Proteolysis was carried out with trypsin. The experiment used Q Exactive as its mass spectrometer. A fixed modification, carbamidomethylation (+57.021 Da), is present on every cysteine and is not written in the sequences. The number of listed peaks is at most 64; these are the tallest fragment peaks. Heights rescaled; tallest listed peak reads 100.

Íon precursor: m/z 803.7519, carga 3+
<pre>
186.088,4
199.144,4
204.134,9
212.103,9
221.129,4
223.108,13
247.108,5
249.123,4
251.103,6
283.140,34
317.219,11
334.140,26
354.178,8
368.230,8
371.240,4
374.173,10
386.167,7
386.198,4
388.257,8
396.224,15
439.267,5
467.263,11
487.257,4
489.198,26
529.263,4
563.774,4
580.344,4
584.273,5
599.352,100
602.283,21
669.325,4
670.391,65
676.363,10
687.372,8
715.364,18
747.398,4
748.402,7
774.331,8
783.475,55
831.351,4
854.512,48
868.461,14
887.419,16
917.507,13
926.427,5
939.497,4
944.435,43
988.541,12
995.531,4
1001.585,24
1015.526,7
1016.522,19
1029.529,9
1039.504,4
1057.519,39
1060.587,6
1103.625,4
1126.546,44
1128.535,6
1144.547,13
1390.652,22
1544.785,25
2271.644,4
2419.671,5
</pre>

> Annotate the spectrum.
{"204.134": "y2", "317.219": "y3", "388.257": "y4", "599.352": "y6", "670.391": "y7", "783.475": "y8", "854.512": "y9", "1001.585": "y10", "487.257": "b4", "602.283": "b5", "715.364": "b6", "887.419": "b8", "944.435": "b9", "1057.519": "b10", "1144.547": "b11", "584.273": "b5-H2O", "926.427": "b9-H2O", "1039.504": "b10-H2O", "1126.546": "b11-H2O", "1390.652": "b13-H2O", "687.372": "a6", "1029.529": "a10", "186.088": "internal-NA", "212.103": "internal-PN", "221.129": "internal-TF-CO", "223.108": "internal-SY-CO", "249.123": "internal-TF", "251.103": "internal-SY", "283.140": "internal-APN", "354.178": "internal-APNA", "374.173": "internal-PFE", "396.224": "internal-IAPN", "489.198": "internal-PFED"}

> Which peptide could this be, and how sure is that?
LPFEDIGDGISYTFAIAPNALGK - almost certain, 98%
Probably co-isolated: KANIDPSAAFYAVAAGIAATESLR, 3+, precursor 803.09. Ions: y6 676.363, y7 747.398, y9 917.507, y10 988.541, b10 1015.526